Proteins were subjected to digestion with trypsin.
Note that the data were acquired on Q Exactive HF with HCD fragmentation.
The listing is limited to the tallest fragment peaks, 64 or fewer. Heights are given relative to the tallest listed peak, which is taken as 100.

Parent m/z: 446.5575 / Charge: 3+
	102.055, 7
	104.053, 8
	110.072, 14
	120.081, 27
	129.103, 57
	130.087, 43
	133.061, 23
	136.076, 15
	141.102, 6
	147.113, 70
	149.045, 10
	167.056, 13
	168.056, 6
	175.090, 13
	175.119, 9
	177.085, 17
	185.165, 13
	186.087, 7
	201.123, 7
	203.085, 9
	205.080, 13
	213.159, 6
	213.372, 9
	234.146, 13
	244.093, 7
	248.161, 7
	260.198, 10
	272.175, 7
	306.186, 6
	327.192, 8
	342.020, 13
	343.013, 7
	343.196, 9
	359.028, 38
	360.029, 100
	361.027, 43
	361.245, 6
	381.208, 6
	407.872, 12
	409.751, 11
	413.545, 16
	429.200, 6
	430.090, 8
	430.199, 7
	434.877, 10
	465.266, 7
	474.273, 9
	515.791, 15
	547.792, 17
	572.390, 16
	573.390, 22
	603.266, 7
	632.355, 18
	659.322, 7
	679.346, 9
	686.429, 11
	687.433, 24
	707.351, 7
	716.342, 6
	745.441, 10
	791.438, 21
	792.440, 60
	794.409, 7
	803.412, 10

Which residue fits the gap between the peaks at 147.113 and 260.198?
The step is 113.085; leucine or isoleucine (L/I) has residue mass 113.084 and matches it.

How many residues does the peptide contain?
A total of 11 residues.

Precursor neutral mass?
1336.651 Da, found by subtracting 1.00728 from the m/z and multiplying the difference by 3.

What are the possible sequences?
DQM[+15.9949]EAVRTMLK
How sure: 0.98

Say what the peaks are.
102.06 (Imm-E) | 104.05 (Imm-M) | 129.10 (y1-H2O) | 130.09 (y1-NH3) | 147.11 (y1) | 244.09 (b2) | 260.20 (y2) | 409.75 (y7++) | 465.27 (y8-H2O++) | 474.27 (y8++) | 515.79 (y9-CH4SO++) | 547.79 (y9++)

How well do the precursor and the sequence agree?
+2.1 ppm, based on a calculated m/z of 446.5566.